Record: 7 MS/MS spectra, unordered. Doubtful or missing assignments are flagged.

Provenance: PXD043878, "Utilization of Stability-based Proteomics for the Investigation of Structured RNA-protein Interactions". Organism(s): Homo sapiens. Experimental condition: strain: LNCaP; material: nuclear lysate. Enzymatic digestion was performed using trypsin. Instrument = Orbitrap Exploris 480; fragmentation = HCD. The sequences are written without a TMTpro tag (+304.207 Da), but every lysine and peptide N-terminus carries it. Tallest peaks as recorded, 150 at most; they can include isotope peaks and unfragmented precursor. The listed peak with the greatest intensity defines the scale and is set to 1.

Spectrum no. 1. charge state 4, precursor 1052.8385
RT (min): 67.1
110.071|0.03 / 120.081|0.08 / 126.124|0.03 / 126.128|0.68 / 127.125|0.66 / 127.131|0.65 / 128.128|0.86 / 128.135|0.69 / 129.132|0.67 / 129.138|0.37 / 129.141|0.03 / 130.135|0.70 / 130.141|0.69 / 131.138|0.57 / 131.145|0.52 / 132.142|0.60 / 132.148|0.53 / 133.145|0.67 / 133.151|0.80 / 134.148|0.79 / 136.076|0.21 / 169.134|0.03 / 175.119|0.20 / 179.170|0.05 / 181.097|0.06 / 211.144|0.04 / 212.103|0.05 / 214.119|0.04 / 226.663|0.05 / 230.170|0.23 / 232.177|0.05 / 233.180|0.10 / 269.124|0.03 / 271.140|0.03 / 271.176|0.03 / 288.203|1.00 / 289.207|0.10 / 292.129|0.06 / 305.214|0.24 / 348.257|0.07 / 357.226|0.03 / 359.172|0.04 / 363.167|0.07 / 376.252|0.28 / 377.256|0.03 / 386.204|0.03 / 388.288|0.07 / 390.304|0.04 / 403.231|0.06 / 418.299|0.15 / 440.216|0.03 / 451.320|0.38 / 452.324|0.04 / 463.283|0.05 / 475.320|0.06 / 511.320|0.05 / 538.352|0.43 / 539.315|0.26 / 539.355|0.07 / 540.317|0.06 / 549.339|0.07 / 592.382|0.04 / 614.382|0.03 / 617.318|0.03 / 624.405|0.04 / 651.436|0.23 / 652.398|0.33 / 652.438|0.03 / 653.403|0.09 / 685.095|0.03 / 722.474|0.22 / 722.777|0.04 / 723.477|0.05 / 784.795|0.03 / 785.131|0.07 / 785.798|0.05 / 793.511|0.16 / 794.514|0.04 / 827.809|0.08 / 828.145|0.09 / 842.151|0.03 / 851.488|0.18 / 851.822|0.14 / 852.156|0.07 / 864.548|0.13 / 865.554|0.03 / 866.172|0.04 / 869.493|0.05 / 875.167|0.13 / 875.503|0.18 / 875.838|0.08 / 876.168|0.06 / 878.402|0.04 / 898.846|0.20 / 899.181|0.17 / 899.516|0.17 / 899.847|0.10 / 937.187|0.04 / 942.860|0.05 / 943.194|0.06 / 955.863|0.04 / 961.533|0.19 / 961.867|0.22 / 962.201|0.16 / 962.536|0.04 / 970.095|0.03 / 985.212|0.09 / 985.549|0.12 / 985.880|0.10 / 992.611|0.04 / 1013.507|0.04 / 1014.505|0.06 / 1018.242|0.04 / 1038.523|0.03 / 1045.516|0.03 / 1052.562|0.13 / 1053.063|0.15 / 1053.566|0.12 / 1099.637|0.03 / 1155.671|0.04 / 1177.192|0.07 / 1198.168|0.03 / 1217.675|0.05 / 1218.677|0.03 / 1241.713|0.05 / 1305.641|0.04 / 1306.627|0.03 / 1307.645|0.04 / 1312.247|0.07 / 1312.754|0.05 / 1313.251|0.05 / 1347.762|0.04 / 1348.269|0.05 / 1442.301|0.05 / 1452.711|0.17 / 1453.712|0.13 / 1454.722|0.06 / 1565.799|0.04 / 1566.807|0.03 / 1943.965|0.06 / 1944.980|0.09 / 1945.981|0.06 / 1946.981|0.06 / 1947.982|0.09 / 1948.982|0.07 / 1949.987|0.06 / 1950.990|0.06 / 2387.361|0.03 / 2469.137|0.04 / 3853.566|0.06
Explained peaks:
451.32 → y1
538.35 → y2
651.44 → y3
722.47 → y4
793.51 → y5
864.55 → y6
992.61 → y7
1155.67 → y8
376.25 → b1
475.32 → b2
970.10 → b10(2+)
1177.19 → b14(2+)
785.13 → b14(3+)
1241.71 → b15(2+)
942.86 → b19(3+)
1442.30 → b20(2+)
348.26 → a1
214.12 → int AAA
271.14 → int QAA
359.17 → int MGAV
363.17 → int YQA
136.08 → imm. Y
305.21 → tag ion
126.12 → tag reporter
126.13 → tag reporter
127.13 → tag reporter
127.13 → tag reporter
128.13 → tag reporter
128.14 → tag reporter
129.13 → tag reporter
129.14 → tag reporter
129.14 → tag reporter
130.14 → tag reporter
130.14 → tag reporter
131.14 → tag reporter
131.15 → tag reporter
132.14 → tag reporter
132.15 → tag reporter
133.15 → tag reporter
133.15 → tag reporter
134.15 → tag reporter
377.26 → b1 isotope
452.32 → y1 isotope
539.36 → y2 isotope
652.44 → y3 isotope
723.48 → y4 isotope
794.51 → y5 isotope
865.55 → y6 isotope
943.19 → b19(3+) isotope
Sequences that fit: {"AVGKEELGKNIN(deam)ADEAAAMGAVYQAAALSK": 0.45, "AVGKEELGKNINADEAAAMGAVYQAAALSK with an M+1 precursor": 0.40}

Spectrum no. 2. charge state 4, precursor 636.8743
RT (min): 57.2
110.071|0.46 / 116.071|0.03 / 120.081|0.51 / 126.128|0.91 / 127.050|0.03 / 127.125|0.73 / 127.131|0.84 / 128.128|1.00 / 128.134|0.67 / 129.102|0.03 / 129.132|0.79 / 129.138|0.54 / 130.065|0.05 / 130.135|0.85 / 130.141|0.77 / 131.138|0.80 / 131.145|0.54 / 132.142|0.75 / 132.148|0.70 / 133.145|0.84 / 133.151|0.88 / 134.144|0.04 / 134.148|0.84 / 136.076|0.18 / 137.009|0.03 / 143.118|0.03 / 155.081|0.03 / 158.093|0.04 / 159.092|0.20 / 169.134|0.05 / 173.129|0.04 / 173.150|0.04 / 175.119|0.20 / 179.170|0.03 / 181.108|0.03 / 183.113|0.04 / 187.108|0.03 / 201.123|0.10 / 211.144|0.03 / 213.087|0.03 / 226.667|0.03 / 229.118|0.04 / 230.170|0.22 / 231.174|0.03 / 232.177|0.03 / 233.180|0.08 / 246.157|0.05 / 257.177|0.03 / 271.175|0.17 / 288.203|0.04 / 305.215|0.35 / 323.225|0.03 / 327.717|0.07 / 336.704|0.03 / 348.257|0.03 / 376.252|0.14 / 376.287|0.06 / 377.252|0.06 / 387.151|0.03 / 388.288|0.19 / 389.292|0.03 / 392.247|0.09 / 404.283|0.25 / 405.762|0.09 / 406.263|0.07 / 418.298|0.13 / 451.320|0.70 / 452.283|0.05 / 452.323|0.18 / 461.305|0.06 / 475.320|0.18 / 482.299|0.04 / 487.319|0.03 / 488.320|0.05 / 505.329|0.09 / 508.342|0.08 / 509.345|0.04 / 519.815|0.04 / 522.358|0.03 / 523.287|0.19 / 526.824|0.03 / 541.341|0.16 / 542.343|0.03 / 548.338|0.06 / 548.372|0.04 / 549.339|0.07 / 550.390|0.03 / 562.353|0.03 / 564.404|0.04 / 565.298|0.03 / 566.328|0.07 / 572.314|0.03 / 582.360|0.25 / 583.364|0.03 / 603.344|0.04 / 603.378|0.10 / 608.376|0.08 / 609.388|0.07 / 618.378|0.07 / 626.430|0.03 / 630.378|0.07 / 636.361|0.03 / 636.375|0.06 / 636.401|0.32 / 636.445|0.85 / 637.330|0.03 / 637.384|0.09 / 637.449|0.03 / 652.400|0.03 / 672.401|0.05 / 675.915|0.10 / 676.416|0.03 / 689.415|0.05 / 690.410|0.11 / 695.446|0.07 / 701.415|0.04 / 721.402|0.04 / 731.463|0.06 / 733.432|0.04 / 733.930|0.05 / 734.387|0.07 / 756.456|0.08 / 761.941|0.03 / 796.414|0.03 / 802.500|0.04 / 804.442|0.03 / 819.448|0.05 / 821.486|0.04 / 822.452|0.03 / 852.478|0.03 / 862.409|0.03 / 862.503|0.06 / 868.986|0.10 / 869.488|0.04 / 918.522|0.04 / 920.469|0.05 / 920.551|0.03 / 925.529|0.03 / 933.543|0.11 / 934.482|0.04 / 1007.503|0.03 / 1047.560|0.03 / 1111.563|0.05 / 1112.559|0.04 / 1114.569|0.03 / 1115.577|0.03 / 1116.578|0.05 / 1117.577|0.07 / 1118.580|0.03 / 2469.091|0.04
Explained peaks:
451.32 → y1
582.36 → y2
695.45 → y3
376.25 → b1
475.32 → b2
603.38 → b3
690.41 → b4
918.52 → b6
675.92 → b7(2+)
733.43 → b8(2+)
761.94 → b9(2+)
868.99 → b11(2+)
925.53 → b12(2+)
862.50 → y10-H2O(2+)
672.40 → b4-H2O
348.26 → a1
387.15 → int N(deam)GVD
305.22 → tag ion
126.13 → tag reporter
127.13 → tag reporter
127.13 → tag reporter
128.13 → tag reporter
128.13 → tag reporter
129.13 → tag reporter
129.14 → tag reporter
130.14 → tag reporter
130.14 → tag reporter
131.14 → tag reporter
131.15 → tag reporter
132.14 → tag reporter
132.15 → tag reporter
133.15 → tag reporter
133.15 → tag reporter
134.14 → tag reporter
134.15 → tag reporter
377.25 → b1 isotope
452.32 → y1 isotope
583.36 → y2 isotope
676.42 → b7(2+) isotope
733.93 → b8(2+) isotope
869.49 → b11(2+) isotope
Sequences that fit: {"AVQSLDKN(deam)GVDLLMK": 0.99}

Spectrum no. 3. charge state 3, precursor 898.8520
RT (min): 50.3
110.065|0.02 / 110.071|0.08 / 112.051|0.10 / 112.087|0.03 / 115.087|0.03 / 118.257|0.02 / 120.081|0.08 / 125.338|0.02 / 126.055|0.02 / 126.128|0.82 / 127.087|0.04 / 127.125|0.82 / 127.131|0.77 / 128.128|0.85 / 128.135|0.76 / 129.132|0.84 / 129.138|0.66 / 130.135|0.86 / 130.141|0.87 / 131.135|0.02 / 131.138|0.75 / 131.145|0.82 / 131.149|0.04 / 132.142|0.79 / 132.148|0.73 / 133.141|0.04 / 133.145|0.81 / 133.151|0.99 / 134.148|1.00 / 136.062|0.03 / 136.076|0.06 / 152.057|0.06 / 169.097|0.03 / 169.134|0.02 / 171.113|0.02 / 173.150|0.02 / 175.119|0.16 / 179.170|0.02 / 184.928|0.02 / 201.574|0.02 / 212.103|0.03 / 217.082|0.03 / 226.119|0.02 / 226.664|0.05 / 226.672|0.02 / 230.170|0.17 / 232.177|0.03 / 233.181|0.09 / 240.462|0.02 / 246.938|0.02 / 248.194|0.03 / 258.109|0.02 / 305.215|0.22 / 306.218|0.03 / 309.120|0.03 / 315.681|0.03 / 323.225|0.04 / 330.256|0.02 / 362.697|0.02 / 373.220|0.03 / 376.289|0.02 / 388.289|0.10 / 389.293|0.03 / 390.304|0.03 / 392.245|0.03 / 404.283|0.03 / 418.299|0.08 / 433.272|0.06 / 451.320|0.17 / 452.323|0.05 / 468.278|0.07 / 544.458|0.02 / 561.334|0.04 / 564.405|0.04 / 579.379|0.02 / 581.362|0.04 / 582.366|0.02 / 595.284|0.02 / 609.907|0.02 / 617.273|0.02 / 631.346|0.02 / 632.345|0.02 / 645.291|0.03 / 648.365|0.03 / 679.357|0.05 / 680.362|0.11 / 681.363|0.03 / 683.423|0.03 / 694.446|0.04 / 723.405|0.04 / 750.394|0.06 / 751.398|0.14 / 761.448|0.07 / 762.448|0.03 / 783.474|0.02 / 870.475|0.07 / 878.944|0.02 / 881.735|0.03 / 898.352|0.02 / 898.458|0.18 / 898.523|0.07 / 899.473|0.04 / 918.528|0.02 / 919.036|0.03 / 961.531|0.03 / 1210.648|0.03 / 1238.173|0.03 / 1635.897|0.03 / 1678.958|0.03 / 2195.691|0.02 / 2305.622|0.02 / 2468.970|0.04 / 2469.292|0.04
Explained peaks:
175.12 → y1
961.53 → y9
918.53 → y14(2+)
433.27 → b1
561.33 → b2
648.37 → b3
761.45 → b4
898.52 → parent(3+)
112.09 → imm. R-NH3
120.08 → imm. F
305.22 → tag ion
126.13 → tag reporter
127.13 → tag reporter
127.13 → tag reporter
128.13 → tag reporter
128.14 → tag reporter
129.13 → tag reporter
129.14 → tag reporter
130.14 → tag reporter
130.14 → tag reporter
131.14 → tag reporter
131.14 → tag reporter
131.15 → tag reporter
131.15 → tag reporter
132.14 → tag reporter
132.15 → tag reporter
133.14 → tag reporter
133.15 → tag reporter
133.15 → tag reporter
134.15 → tag reporter
306.22 → tag ion isotope
762.45 → b4 isotope
919.04 → y14(2+) isotope
Sequences that fit: {"QQSLPPPKFTATVETTIAR with an M+1 precursor": 0.80}

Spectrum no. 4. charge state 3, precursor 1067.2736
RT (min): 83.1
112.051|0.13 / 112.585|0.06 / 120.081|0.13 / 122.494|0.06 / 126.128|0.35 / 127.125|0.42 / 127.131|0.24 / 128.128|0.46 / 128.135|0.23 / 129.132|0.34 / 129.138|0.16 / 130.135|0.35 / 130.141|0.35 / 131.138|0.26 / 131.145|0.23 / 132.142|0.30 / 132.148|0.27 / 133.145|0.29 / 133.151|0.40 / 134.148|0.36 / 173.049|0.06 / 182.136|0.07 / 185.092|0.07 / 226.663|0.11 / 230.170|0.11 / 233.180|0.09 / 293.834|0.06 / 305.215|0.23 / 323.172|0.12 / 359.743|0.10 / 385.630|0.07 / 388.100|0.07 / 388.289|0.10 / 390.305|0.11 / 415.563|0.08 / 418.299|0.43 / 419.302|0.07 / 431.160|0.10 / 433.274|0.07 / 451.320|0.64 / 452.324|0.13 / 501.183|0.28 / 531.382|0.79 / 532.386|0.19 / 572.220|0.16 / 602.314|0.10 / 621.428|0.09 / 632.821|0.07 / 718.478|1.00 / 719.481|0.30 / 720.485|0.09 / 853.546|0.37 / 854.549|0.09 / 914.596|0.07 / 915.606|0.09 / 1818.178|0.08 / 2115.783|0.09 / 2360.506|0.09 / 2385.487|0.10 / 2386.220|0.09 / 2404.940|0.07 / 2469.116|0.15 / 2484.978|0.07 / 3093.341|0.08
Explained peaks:
451.32 → y1
621.43 → y3
718.48 → y4
359.74 → y4(2+)
914.60 → y6
418.30 → b1
531.38 → b2
853.55 → b5
390.31 → a1
323.17 → int PPQ
431.16 → int PM(ox)EG
120.08 → imm. F
305.22 → tag ion
126.13 → tag reporter
127.13 → tag reporter
127.13 → tag reporter
128.13 → tag reporter
128.14 → tag reporter
129.13 → tag reporter
129.14 → tag reporter
130.14 → tag reporter
130.14 → tag reporter
131.14 → tag reporter
131.15 → tag reporter
132.14 → tag reporter
132.15 → tag reporter
133.15 → tag reporter
133.15 → tag reporter
134.15 → tag reporter
419.30 → b1 isotope
452.32 → y1 isotope
532.39 → b2 isotope
719.48 → y4 isotope
720.49 → y4 2nd isotope
854.55 → b5 isotope
915.61 → y6 isotope
Sequences that fit: {"IIPPQPM(ox)EGLGFLDALNSAPVPGIK with an M+1 precursor": 0.85, "IIPPQPM(ox)EGLGFLDALN(deam)SAPVPGIK": 0.05}

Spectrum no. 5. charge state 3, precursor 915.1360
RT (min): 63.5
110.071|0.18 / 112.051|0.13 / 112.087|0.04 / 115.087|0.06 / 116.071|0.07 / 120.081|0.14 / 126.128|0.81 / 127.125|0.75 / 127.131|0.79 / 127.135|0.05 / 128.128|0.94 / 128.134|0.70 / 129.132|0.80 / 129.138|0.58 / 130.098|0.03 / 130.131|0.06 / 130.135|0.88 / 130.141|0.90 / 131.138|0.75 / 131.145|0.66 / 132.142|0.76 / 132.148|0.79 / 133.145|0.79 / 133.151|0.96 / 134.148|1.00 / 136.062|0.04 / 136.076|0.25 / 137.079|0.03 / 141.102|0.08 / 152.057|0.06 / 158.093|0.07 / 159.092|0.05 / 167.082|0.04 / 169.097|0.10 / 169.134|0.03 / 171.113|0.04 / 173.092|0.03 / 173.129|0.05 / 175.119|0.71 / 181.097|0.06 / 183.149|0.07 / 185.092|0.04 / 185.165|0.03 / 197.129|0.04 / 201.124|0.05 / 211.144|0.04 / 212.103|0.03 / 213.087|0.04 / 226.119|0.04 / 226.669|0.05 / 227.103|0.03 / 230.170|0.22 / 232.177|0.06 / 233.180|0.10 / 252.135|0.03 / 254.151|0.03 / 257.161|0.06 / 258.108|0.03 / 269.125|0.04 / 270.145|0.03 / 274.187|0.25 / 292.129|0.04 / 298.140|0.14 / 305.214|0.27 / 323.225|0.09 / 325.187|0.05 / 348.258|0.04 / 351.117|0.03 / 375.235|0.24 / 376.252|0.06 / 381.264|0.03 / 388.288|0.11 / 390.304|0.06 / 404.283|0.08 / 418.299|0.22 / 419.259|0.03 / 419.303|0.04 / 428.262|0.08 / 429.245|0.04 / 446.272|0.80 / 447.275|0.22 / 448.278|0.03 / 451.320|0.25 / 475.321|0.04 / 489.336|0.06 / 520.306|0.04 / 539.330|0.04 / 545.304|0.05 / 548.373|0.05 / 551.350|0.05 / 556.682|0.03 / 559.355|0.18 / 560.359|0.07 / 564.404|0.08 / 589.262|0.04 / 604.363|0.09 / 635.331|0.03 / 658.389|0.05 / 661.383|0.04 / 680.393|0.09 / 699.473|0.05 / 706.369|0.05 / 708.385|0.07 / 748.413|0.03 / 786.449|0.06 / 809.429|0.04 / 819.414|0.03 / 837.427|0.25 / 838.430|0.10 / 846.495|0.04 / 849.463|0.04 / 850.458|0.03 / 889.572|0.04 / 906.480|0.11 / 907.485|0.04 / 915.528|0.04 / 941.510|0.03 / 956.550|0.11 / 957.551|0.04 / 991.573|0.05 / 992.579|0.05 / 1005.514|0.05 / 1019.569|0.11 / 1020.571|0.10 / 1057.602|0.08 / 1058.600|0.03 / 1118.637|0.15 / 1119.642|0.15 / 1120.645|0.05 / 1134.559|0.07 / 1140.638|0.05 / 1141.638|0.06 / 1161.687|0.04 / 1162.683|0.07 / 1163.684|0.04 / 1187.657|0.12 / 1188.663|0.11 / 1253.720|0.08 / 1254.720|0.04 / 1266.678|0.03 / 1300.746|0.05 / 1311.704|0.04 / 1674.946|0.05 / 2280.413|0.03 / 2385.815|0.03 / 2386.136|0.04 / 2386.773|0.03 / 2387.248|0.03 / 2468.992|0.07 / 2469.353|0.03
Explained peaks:
175.12 → y1
545.30 → y4
658.39 → y5
786.45 → y6
956.55 → y8
1057.60 → y9
419.26 → b1
520.31 → b2
708.39 → b4
837.43 → b5
1005.51 → b7
1134.56 → b8
158.09 → y1-NH3
1140.64 → y10-CH4SO
1253.72 → y11-CH4SO
819.41 → b5-H2O
680.39 → a4
809.43 → a5
298.14 → int EPA
589.26 → int PAEYQ
112.09 → imm. R-NH3
136.08 → imm. Y
305.21 → tag ion
126.13 → tag reporter
127.13 → tag reporter
127.13 → tag reporter
127.14 → tag reporter
128.13 → tag reporter
128.13 → tag reporter
129.13 → tag reporter
129.14 → tag reporter
130.13 → tag reporter
130.14 → tag reporter
130.14 → tag reporter
131.14 → tag reporter
131.15 → tag reporter
132.14 → tag reporter
132.15 → tag reporter
133.15 → tag reporter
133.15 → tag reporter
134.15 → tag reporter
137.08 → imm. Y isotope
838.43 → b5 isotope
957.55 → y8 isotope
1058.60 → y9 isotope
1141.64 → y10-CH4SO isotope
1254.72 → y11-CH4SO isotope
Sequences that fit: {"NTSTEPAEYQLM(ox)TGLQILQER with an M+1 precursor": 0.98}

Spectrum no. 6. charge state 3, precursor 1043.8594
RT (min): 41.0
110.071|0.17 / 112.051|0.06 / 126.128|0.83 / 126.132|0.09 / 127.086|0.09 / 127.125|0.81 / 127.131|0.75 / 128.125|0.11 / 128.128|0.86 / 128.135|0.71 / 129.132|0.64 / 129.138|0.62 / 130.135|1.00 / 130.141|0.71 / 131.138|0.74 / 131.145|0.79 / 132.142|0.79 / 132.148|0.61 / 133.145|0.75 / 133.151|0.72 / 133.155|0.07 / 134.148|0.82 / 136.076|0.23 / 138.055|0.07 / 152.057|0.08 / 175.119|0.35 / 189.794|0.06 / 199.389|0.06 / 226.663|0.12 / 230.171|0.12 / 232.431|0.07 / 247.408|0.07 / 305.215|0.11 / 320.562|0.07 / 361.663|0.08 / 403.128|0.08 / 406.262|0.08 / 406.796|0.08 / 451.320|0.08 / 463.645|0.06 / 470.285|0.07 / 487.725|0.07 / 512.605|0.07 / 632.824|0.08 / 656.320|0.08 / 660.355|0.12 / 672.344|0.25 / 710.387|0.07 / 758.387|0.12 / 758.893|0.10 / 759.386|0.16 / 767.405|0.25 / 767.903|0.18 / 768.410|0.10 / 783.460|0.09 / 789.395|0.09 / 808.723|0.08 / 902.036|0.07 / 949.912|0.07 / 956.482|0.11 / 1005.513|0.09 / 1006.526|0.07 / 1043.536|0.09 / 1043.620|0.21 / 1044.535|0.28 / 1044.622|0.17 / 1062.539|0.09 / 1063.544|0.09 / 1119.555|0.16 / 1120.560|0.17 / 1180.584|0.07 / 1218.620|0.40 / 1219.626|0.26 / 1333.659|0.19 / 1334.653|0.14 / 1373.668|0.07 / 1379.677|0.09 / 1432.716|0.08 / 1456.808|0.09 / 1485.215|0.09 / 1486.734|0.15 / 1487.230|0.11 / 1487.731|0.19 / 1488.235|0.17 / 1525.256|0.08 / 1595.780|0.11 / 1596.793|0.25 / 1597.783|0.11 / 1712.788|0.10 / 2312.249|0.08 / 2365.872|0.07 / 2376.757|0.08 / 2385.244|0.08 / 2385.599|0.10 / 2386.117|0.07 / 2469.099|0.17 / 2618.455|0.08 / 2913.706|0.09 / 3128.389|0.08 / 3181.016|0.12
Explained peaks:
175.12 → y1
672.34 → y6
1005.51 → y9
1062.54 → y10
1119.56 → y11
1218.62 → y12
1333.66 → y13
1432.72 → y14
1595.78 → y15
406.26 → b1
783.46 → b4
470.29 → b5(2+)
660.36 → b8(2+)
767.41 → b10(2+)
789.40 → y15-H2O(2+)
1043.54 → parent(3+)
110.07 → imm. H
136.08 → imm. Y
305.22 → tag ion
126.13 → tag reporter
126.13 → tag reporter
127.13 → tag reporter
127.13 → tag reporter
128.13 → tag reporter
128.13 → tag reporter
128.14 → tag reporter
129.13 → tag reporter
129.14 → tag reporter
130.14 → tag reporter
130.14 → tag reporter
131.14 → tag reporter
131.15 → tag reporter
132.14 → tag reporter
132.15 → tag reporter
133.15 → tag reporter
133.15 → tag reporter
133.16 → tag reporter
134.15 → tag reporter
767.90 → b10(2+) isotope
768.41 → b10(2+) 2nd isotope
1063.54 → y10 isotope
1120.56 → y11 isotope
1219.63 → y12 isotope
1334.65 → y13 isotope
1596.79 → y15 isotope
1597.78 → y15 2nd isotope
Sequences that fit: {"TYTIRNEHVDYVDVGGAYVGPTQNR with an M+1 precursor": 0.99}

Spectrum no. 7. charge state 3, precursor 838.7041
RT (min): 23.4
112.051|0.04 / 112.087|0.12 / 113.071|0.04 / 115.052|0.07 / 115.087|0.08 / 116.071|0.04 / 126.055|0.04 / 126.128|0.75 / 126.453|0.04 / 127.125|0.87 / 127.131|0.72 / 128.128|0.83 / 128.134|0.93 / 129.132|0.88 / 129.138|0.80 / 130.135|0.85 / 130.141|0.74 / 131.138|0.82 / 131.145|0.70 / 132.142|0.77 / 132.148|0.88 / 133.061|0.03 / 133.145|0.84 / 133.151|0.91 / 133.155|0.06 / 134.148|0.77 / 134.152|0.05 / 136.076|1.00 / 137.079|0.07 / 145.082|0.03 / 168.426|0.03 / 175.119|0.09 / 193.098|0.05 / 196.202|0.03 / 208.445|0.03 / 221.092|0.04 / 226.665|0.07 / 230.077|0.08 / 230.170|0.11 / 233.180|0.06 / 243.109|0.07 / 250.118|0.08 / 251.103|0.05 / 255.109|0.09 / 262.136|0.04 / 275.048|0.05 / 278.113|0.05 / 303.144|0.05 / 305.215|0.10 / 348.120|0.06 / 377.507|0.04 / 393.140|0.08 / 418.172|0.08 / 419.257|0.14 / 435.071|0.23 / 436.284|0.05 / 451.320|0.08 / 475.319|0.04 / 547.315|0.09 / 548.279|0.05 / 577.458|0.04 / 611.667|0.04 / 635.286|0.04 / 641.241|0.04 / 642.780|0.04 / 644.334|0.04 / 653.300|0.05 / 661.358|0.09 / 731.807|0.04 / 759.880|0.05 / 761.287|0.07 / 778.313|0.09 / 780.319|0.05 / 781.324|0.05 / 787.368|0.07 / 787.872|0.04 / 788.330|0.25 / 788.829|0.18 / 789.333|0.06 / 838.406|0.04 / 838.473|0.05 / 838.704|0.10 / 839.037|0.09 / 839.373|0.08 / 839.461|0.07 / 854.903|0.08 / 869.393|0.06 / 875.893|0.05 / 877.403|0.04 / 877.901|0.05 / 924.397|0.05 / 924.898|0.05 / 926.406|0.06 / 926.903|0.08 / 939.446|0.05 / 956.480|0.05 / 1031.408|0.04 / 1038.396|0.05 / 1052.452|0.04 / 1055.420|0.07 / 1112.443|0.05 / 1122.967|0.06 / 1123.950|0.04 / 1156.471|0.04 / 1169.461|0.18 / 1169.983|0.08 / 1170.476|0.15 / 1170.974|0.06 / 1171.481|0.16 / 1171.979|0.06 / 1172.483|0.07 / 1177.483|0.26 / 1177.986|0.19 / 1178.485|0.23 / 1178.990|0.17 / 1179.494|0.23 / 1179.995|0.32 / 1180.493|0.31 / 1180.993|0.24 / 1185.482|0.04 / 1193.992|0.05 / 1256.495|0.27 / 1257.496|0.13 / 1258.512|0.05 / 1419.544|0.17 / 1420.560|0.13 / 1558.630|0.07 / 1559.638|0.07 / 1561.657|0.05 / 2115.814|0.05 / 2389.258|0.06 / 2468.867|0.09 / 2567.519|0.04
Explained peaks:
230.08 → y2
393.14 → y3
778.31 → y6
1055.42 → y8
1112.44 → y9
1169.46 → y10
1256.50 → y11
1419.54 → y12
788.33 → y13(2+)
419.26 → b1
547.32 → b2
661.36 → b4
939.45 → b6
548.28 → b7(2+)
787.37 → b12(2+)
761.29 → y6-NH3
1038.40 → y8-NH3
1558.63 → y13-NH3
644.33 → b4-NH3
838.70 → parent(3+)
193.10 → int GY-CO
221.09 → int GY
243.11 → int QGG
250.12 → int NY-CO
251.10 → int YS
278.11 → int NY
112.09 → imm. R-NH3
136.08 → imm. Y
305.22 → tag ion
126.13 → tag reporter
127.13 → tag reporter
127.13 → tag reporter
128.13 → tag reporter
128.13 → tag reporter
129.13 → tag reporter
129.14 → tag reporter
130.14 → tag reporter
130.14 → tag reporter
131.14 → tag reporter
131.15 → tag reporter
132.14 → tag reporter
132.15 → tag reporter
133.15 → tag reporter
133.15 → tag reporter
133.16 → tag reporter
134.15 → tag reporter
134.15 → tag reporter
137.08 → imm. Y isotope
787.87 → b12(2+) isotope
788.83 → y13(2+) isotope
789.33 → y13(2+) 2nd isotope
839.04 → parent(3+) isotope
839.37 → parent(3+) 2nd isotope
1257.50 → y11 isotope
1559.64 → y13-NH3 isotope
Sequences that fit: {"NQGGYDRYSGGNYRDNYD(-h2o)N": 0.65, "NQGGYDRYSGGNYRD(-h2o)NYDN": 0.15}